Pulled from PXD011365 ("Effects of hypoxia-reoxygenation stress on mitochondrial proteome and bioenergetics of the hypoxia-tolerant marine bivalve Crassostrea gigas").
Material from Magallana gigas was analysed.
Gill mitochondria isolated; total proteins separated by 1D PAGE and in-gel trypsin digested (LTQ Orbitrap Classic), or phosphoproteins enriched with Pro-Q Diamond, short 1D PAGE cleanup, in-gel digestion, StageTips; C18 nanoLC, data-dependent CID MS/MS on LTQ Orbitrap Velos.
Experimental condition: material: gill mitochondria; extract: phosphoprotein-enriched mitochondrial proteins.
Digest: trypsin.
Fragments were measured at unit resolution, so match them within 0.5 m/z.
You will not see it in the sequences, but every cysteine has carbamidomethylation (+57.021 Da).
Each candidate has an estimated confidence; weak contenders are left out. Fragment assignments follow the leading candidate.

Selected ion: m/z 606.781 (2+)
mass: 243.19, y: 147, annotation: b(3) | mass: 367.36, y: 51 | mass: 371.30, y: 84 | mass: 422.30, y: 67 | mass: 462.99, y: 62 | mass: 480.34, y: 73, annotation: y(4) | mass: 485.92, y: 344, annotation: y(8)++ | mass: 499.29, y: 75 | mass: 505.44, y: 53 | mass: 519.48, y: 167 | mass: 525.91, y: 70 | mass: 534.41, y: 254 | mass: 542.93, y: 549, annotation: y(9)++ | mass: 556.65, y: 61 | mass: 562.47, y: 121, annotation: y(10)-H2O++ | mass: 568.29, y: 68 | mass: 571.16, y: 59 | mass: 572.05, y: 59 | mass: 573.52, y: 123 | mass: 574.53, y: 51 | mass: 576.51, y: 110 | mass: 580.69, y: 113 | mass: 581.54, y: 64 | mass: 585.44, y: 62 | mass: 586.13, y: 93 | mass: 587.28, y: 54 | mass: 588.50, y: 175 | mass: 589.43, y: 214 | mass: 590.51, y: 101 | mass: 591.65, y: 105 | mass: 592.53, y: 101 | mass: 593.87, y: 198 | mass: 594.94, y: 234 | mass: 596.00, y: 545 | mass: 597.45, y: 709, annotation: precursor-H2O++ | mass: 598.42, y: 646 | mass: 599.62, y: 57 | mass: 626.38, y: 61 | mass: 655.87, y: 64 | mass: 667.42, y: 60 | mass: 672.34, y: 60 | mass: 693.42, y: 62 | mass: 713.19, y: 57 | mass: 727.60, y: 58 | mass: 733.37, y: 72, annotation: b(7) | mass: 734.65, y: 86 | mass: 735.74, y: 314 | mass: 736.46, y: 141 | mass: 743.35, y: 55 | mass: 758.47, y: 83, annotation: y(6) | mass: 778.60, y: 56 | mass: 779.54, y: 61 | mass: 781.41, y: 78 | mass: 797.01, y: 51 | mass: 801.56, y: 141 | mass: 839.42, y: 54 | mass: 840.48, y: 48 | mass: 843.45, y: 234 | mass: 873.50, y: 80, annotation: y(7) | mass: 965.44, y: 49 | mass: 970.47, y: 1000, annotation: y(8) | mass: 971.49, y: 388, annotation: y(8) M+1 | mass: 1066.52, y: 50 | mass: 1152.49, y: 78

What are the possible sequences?
* AGNPDYDYGLK | 99%

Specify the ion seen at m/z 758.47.
The peak at m/z 758.47 belongs to y(6), i.e. the last 6 residues (YDYGLK), charge 1+.

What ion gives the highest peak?
The peak at m/z 970.47 belongs to y(8), i.e. the last 8 residues (PDYDYGLK), charge 1+.

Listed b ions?
b3 and b7.

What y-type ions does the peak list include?
y4, y6, y7, y8 and y9.